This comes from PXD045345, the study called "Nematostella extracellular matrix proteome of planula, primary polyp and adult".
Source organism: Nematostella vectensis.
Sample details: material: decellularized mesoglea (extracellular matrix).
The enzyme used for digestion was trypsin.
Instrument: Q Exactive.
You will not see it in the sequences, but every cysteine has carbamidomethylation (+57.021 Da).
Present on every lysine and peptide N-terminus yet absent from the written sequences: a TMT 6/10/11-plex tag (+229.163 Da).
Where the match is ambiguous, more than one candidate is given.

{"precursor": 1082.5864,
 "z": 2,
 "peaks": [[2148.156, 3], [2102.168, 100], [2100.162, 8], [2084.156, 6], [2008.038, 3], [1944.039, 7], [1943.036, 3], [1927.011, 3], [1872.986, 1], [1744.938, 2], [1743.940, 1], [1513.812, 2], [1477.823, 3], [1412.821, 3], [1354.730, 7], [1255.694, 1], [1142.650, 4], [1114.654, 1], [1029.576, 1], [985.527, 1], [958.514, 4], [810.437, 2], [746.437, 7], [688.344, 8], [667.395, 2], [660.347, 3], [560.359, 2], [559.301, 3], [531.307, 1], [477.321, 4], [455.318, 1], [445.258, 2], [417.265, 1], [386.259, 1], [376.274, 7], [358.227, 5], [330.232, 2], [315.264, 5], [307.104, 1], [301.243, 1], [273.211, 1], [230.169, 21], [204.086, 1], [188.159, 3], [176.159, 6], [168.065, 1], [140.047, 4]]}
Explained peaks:
230.169,whole tag
330.232,a1
358.227,b1
376.274,y1
417.265,a2
445.258,b2
477.321,y2
531.307,a3
559.301,b3
560.359,y3-CH4SO
660.347,a4
688.344,b4
746.437,y4-CH4SO
810.437,y4
958.514,y6-CH4SO
1114.654,a6
1142.650,b6
1354.730,b8
1412.821,y8-CH4SO
Possible sequences:
1. QSNEPKPDWM[Oxidation]TK, 99%
Modifications: oxidation on M10; Monoisotopic mass: 2163.1603 Da; Mass error: -0.9 ppm; Share of listed intensity explained: 34%; Cleavages seen: 8 of 11; Source protein: Uncharacterized protein (NEMVEDRAFT_v1g233305, A7SK16); Position in protein: 349-360; Precursor neutral mass: 2163.158 Da; Order taken from the database: P5-K6, P7-D8, W9-M10